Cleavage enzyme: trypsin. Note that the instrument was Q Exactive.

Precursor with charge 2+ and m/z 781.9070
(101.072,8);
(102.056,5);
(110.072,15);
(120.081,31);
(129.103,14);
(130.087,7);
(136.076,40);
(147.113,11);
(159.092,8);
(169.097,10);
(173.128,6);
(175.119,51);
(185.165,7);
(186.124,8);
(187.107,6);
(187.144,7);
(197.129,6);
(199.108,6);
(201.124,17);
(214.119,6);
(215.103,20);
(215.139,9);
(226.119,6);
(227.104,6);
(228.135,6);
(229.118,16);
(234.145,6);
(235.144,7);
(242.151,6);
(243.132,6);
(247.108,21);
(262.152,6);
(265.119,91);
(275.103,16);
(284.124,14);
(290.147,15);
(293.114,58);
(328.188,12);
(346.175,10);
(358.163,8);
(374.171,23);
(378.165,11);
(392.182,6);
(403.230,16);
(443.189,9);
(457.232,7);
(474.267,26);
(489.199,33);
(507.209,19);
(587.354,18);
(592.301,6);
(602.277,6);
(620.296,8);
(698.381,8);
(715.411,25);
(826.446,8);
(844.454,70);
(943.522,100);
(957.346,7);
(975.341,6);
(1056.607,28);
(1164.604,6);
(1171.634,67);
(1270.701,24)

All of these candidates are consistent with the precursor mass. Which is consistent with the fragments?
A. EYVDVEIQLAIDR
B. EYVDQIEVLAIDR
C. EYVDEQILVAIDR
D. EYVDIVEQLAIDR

D

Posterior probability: 0.99
What each peak is:
Imm-Q: 101.072
a1: 102.056
Imm-Y: 136.076
y1: 175.119
int. VD-CO: 187.107
int. DI-CO: 201.124
int. VD: 215.103
int. DI: 229.118
int. QL: 242.151
a2: 265.119
b2-H2O: 275.103
y2: 290.147
b2: 293.114
int. VDI: 328.188
b3-H2O: 374.171
int. YVD: 378.165
b3: 392.182
y3: 403.230
int. DIVE: 457.232
y4: 474.267
b4-H2O: 489.199
b4: 507.209
y5: 587.354
a5: 592.301
b5-H2O: 602.277
b5: 620.296
y6-NH3: 698.381
y6: 715.411
y7-H2O: 826.446
y7: 844.454
y8: 943.522
y9: 1056.607
y10: 1171.634
y11: 1270.701